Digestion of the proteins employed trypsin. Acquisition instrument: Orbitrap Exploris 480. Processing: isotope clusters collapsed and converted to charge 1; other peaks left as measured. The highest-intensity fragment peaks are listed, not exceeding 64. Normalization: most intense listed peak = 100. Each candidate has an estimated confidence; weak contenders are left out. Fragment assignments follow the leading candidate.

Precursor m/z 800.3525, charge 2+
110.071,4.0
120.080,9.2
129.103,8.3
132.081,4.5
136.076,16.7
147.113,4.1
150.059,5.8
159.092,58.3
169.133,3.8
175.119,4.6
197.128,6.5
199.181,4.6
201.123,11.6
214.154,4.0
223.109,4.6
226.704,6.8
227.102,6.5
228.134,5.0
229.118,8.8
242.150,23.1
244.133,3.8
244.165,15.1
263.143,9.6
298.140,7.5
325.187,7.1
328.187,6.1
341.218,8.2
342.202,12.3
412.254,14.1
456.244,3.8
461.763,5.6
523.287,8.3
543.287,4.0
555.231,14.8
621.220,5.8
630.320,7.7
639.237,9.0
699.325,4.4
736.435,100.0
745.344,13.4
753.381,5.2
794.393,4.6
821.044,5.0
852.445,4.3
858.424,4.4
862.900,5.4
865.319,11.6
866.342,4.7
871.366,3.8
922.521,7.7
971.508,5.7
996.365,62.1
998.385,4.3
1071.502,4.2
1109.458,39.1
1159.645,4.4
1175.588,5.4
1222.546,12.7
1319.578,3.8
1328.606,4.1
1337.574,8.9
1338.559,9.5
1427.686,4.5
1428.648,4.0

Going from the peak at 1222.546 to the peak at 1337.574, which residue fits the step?
The spacing comes out at 115.028. That corresponds to aspartate (D), residue mass 115.027.

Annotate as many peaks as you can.
ion	m/z
b8	996.365
b9	1109.458
b9^2	555.231
b10	1222.546
LID internal	342.202
b7	865.319
y2	263.143
b5	639.237
b11	1337.574
y1	150.059
b5-H2O	621.220
immonium H	110.071
b11-H2O	1319.578

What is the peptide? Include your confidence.
EHQEDPEMLIDLM, probability 99%